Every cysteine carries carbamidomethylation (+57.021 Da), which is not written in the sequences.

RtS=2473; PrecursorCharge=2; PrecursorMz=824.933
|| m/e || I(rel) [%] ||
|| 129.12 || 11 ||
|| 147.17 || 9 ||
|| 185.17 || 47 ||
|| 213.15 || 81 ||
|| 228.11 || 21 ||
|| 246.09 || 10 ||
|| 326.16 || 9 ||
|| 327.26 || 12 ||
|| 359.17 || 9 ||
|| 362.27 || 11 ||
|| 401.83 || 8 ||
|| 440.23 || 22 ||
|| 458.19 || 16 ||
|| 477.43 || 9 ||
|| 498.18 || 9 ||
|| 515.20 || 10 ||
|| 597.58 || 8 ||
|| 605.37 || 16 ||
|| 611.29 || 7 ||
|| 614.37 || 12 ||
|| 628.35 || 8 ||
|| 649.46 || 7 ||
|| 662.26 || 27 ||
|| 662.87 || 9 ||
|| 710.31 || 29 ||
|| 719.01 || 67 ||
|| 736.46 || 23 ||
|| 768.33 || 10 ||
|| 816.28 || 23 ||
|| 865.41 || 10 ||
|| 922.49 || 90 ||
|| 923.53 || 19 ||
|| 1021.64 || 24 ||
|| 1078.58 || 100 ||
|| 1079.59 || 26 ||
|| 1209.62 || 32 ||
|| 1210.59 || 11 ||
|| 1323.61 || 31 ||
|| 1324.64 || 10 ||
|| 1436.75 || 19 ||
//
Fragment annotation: [(147.17, "y1 +K"), (362.27, "y3 +SK"), (477.43, "y4 +D"), (649.46, "y6 +TA"), (736.46, "y7 +S"), (865.41, "y8 +E"), (922.49, "y9 +G"), (1021.64, "y10 +V"), (1078.58, "y11 +G"), (1209.62, "y12 +M"), (605.37, "y12²⁺"), (1323.61, "y13 +N"), (662.26, "y13²⁺"), (1436.75, "y14 +I"), (719.01, "y14²⁺"), (768.33, "y15²⁺ +V"), (213.15, "b2 +IV"), (326.16, "b3 +I"), (440.23, "b4 +N"), (628.35, "b6 +MG"), (129.12, "y1-H2O"), (611.29, "b6-NH3"), (185.17, "a2"), (816.28, "parent-H2O²⁺"), (923.53, "y9+i"), (1079.59, "y11+i"), (1210.59, "y12+i"), (1324.64, "y13+i")]
Best hit: IVINMGVGESTADSKK [almost certain]
Elemental formula: C69H121N19O25S | Theoretical neutral mass: 1647.8502 Da | Intensity explained: 83% | Bonds covered: 13 of 15 | Source protein: Large ribosomal subunit protein uL5 (rplE, A0A1S1P4W9) | Taxon: Methylorubrum extorquens

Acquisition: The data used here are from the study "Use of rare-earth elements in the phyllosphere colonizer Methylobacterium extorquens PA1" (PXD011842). In terms of species, the sample is from Methylorubrum extorquens PA1. The protein sample was treated with trypsin for digestion. Instrument and fragmentation method: Orbitrap Fusion, HCD. MS2 resolution: low (0.5 m/z tolerance).